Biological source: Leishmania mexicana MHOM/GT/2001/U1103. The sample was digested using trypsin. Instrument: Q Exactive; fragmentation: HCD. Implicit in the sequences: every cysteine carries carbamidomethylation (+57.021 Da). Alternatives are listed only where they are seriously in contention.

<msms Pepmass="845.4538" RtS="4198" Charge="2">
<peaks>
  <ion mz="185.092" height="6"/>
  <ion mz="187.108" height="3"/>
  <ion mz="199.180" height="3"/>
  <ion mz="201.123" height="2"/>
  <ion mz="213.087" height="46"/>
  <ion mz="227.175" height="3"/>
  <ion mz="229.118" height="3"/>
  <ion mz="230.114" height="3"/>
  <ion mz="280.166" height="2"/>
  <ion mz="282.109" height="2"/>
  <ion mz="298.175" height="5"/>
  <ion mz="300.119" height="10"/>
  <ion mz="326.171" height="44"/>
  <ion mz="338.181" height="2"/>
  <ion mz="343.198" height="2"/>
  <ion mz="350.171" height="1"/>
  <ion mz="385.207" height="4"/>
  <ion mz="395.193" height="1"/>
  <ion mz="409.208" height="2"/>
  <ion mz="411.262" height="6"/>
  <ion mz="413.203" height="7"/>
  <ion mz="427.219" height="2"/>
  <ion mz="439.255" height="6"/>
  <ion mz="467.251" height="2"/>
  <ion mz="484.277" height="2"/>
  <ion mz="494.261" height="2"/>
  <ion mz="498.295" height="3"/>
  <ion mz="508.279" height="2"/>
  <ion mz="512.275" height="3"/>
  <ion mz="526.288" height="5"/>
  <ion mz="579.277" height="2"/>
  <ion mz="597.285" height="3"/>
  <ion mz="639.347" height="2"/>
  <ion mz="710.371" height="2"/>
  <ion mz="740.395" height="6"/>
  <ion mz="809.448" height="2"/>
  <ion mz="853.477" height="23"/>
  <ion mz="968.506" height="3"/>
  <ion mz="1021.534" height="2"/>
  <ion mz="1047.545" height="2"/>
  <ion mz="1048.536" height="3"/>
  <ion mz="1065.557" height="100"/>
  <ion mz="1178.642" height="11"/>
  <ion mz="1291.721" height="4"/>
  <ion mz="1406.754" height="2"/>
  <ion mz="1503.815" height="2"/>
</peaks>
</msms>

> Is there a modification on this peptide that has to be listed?
No, none to report.

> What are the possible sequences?
VSPDLLPDITSTIYR [near certain, 99%]

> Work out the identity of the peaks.
338.181 y2
639.347 y5
740.395 y6
853.477 y7
968.506 y8
1065.557 y9
1178.642 y10
1291.721 y11
1406.754 y12
1503.815 y13
187.108 b2
512.275 b5
1047.545 y9-H2O
1048.536 y9-NH3
494.261 b5-H2O
484.277 a5
185.092 internal SP
199.180 internal LL-CO
201.123 internal DL-CO
213.087 internal PD
227.175 internal LL
229.118 internal DL
282.109 internal SPD-H2O
300.119 internal SPD
326.171 internal PDL
413.203 internal SPDL
427.219 internal PDIT
439.255 internal PDLL

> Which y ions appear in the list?
y2, y5, y6, y7, y8, y9, y10, y11, y12 and y13.